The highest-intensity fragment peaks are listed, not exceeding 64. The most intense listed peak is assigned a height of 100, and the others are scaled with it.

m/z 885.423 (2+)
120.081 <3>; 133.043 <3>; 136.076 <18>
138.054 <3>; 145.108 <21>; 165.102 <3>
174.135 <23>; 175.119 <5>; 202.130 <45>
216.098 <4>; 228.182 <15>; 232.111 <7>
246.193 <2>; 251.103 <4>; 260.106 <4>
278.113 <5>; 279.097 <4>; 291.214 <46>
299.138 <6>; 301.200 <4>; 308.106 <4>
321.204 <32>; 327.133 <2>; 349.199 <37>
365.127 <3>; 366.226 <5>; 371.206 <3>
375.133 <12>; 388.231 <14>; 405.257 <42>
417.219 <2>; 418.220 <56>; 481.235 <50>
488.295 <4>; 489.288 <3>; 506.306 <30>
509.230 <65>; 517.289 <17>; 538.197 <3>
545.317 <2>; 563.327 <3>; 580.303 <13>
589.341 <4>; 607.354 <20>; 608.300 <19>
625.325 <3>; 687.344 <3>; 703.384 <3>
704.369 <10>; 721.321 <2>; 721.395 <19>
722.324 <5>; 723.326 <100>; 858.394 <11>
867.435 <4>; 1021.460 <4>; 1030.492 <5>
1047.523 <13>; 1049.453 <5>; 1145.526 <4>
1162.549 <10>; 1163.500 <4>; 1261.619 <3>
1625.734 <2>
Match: (+144.10)-GFC(+57.02)VDYYNTTNK(+144.10) (0.99)
Elemental formula: C73[13C]6H116N18[15N]2O24S | Monoisotopic mass: 1768.8334 Da | Explained intensity: 83% | Bonds covered: 10 of 11 | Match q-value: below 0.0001 | Protein match: A-kinase anchor protein 3 (Akap3, O88987) | Position in protein: 81-92 | Neutral mass: 1768.831 Da
Peak identities: imm. F = 120.08, imm. C(cam) = 133.04, imm. Y = 136.08, whole tag = 145.11, a1 = 174.14, b1 = 202.13, int. NT = 216.10, int. C(+57.02)V-CO = 232.11, int. DY-CO = 251.10, int. C(+57.02)V = 260.11, int. YN = 278.11, int. DY = 279.10, y1 = 291.21, int. YY-CO = 299.14, int. FC(+57.02) = 308.11, a2 = 321.20, int. YY = 327.13, b2 = 349.20, int. C(+57.02)VD = 375.13, y2-NH3 = 388.23, y2 = 405.26, a3 = 481.24, y3-H2O = 488.30, y3 = 506.31, b3 = 509.23, int. C(+57.02)VDY = 538.20, a4 = 580.30, y4-H2O = 589.34, y4 = 607.35, b4 = 608.30, y5-H2O = 703.38, y5-NH3 = 704.37, y5 = 721.40, b5 = 723.33, y6-NH3 = 867.44, a7 = 1021.46, y7-NH3 = 1030.49, y7 = 1047.52, b7 = 1049.45, y8-NH3 = 1145.53, y8 = 1162.55, b8 = 1163.50, y9 = 1261.62

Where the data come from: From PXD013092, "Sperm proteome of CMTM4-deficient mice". In terms of species, the sample is from Mus musculus. Experimental condition: material: sperm; itraq mix: Cmtm4 knockout and wild type. For digestion, trypsin was used. Recorded on Q Exactive.